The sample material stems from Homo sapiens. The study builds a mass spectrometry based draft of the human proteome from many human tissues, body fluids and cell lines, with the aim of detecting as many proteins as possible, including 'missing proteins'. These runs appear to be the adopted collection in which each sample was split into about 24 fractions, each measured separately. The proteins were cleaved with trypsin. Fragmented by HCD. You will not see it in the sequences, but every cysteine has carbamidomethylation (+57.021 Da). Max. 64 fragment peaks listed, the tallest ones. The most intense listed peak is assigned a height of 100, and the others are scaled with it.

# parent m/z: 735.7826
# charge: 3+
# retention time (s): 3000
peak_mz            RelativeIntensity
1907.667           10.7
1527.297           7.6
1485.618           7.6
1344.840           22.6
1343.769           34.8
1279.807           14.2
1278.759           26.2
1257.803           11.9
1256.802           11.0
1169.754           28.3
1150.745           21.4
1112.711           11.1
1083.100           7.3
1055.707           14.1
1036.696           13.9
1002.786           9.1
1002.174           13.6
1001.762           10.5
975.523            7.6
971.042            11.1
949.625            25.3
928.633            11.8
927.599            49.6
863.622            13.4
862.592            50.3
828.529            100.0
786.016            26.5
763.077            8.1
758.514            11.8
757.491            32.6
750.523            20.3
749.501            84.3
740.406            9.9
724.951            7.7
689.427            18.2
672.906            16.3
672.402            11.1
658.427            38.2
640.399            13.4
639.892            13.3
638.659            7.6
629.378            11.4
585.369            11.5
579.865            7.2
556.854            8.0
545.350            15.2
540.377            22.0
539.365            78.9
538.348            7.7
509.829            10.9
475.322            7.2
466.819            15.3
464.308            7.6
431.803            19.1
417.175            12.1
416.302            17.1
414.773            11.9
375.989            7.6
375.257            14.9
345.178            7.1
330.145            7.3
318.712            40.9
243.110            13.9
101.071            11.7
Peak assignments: 416.302 is y3 | 545.350 is y4 | 658.427 is y5 | 757.491 is y6 | 828.529 is y7 | 414.773 is y7(2+) | 927.599 is y8 | 464.308 is y8(2+) | 556.854 is y10(2+) | 1343.769 is y13 | 672.402 is y13(2+) | 539.365 is b5 | 318.712 is b6(2+) | 749.501 is b7 | 375.257 is b7(2+) | 862.592 is b8 | 431.803 is b8(2+) | 949.625 is b9 | 475.322 is b9(2+) | 1278.759 is b13 | 639.892 is b13(2+) | 689.427 is b14(2+) | 724.951 is b15(2+) | 509.829 is b10-H2O(2+) | 538.348 is b11-H2O(2+) | 243.110 is internal GGQ | 330.145 is internal SGGQ | 345.178 is internal LSSG | 101.071 is imm Q | 640.399 is b13(2+)+i | 672.906 is y13(2+)+i
Rank 1: LRVAVPLLSSGGQVAVLELRK (firm, 99%)
Modifications: none | Calculated monoisotopic mass: 2204.3369 Da | Bond coverage: 12 of 20 | Source protein: Coronin-7 (CORO7, P57737) | Neutral mass: 2204.326 Da